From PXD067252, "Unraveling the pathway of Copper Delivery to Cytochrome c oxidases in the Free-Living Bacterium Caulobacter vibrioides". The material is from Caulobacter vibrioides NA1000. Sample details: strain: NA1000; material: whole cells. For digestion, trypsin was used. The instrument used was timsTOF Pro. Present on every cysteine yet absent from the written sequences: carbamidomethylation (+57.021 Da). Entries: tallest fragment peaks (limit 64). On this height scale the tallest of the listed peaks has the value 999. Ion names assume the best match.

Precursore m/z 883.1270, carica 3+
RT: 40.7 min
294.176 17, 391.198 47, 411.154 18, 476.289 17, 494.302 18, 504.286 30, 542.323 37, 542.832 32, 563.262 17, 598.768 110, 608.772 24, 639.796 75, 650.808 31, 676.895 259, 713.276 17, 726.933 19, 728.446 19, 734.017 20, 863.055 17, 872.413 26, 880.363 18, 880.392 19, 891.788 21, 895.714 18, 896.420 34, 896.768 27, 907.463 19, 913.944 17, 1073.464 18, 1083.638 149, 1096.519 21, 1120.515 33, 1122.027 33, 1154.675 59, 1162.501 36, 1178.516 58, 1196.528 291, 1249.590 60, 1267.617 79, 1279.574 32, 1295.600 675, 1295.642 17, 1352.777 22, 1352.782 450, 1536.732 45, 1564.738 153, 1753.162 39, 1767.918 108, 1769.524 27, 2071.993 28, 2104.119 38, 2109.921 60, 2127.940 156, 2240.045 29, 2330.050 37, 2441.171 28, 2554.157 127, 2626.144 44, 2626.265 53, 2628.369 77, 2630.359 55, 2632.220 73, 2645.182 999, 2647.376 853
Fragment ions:
y11	1083.64
y11++	542.32
y12	1154.68
y14	1352.78
y14++	676.90
y22	2104.12
b11	1196.53
b11++	598.77
b12	1295.60
b15	1564.74
b11-H2O	1178.52
b12-NH3++	639.80
b17-NH3++	872.41
a15	1536.73
p	2647.38
Possible peptides:
* DHYKPQGPSDAVPTAPVSIAVALADK (0.60)